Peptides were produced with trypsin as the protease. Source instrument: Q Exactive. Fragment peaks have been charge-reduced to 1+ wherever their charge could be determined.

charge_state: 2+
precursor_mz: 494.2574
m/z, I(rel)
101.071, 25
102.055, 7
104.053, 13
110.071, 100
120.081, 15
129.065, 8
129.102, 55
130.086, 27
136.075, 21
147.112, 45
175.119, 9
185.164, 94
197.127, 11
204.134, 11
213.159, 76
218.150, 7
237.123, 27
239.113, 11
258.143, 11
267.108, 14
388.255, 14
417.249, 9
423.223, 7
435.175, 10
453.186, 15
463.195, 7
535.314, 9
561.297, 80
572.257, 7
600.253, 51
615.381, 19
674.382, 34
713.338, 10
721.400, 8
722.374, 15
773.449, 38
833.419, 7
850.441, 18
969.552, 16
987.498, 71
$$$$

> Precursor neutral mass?
Multiplying (m/z − 1.00728) by 2 gives a neutral mass of 986.500 Da.

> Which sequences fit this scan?
HEWFLQK
Assignment confidence: confident

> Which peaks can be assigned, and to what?
101.071	imm Q
102.055	imm E
110.071	imm H
120.081	imm F
129.102	y1-H2O
130.086	y1-NH3
147.112	y1
239.113	a2
258.143	y2-NH3
267.108	b2
388.255	y3
435.175	b3-H2O
453.186	b3
463.195	internal EWF
572.257	a4
600.253	b4
713.338	b5
721.400	y5
833.419	y6-NH3
850.441	y6
987.498	precursor

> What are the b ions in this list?
b2, b3, b4 and b5.

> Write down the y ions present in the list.
y1, y3, y5 and y6.

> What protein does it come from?
Supervillin (SVIL, O95425), residues 282 to 288.